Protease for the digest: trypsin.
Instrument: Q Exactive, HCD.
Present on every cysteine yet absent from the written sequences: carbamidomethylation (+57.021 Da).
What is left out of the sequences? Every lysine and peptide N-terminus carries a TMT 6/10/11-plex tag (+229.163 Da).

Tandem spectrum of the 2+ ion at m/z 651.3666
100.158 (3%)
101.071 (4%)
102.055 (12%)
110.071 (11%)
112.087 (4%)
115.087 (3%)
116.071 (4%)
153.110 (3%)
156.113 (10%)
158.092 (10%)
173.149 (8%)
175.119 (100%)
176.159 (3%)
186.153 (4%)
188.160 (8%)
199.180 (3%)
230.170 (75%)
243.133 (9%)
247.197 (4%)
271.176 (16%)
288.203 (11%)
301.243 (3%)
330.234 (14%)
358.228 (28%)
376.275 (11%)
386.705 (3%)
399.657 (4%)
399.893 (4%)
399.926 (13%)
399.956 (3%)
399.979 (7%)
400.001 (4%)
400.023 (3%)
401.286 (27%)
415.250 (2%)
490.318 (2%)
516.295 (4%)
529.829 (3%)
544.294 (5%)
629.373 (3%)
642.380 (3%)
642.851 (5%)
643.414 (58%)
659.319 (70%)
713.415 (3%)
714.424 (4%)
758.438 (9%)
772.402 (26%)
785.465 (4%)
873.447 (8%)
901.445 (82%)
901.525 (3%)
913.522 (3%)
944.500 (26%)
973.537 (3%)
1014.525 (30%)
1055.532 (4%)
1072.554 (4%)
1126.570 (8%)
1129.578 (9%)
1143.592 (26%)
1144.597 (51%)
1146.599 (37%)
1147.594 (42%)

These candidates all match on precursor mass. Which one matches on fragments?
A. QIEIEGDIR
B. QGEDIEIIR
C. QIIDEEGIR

Answer: B

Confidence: 0.99
Identified fragments:
101.071,immonium Q
102.055,immonium E
112.087,immonium R-NH3
158.092,y1-NH3
175.119,y1
230.170,cleaved tag
243.133,internal-IE
271.176,y2-NH3
288.203,y2
330.234,a1
358.228,b1
401.286,y3
415.250,b2
516.295,a3
544.294,b3
642.851,prec-NH3²⁺
643.414,y5
659.319,b4
758.438,y6
772.402,b5
873.447,a6
901.445,b6
944.500,y8
1014.525,b7